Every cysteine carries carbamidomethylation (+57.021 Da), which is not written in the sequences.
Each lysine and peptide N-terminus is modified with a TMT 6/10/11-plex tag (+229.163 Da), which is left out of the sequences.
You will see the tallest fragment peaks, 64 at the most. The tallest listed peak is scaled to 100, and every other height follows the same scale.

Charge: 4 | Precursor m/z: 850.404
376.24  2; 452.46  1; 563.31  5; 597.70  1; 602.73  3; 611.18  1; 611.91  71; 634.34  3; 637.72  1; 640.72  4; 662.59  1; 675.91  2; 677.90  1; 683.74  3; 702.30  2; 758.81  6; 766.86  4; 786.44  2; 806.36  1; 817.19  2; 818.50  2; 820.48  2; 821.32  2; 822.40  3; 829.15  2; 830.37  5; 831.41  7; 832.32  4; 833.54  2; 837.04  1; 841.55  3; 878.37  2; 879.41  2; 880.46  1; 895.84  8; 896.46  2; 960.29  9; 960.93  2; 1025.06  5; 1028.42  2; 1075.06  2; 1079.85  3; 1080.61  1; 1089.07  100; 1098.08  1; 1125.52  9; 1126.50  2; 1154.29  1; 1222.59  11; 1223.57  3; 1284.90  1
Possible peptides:
#1 KWENEEEEEEEEQPPPTPVSGEEGR: confident
Elemental formula: C139[13C]8H222N34[15N]2O56
Matched intensity: 79%
Bond coverage: 11 of 24
Neutral mass: 3397.587 Da
Order taken from the database: K1-E7, P16-T17, P18-V19, S20-R25
Peaks accounted for: 634.34 y6; 830.37 y8; 1028.42 y10; 1125.52 y11; 563.31 y11 2+; 1222.59 y12; 611.91 y12 2+; 675.91 y13 2+; 702.30 b7 2+; 766.86 b8 2+; 831.41 b9 2+; 895.84 b10 2+; 960.29 b11 2+; 1025.06 b12 2+; 1089.07 b13 2+; 602.73 y12-H2O 2+; 1126.50 y11 M+1; 1223.57 y12 M+1

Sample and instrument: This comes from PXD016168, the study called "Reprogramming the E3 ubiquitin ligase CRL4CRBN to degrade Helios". organism=Homo sapiens. Sample details: run type: fraction series; strain: Jurkat; material: cells; health: T-cell acute lymphoblastic leukemia cell line; time: 4 hours; tmt channels: vehicle (DMSO) x3, ALV1 1 µM, ALV2 1 µM; fraction: 5. Digestion of the proteins employed trypsin. Note that the data were acquired on Orbitrap Fusion Lumos with CID fragmentation. Fragment tolerance: 0.5 m/z.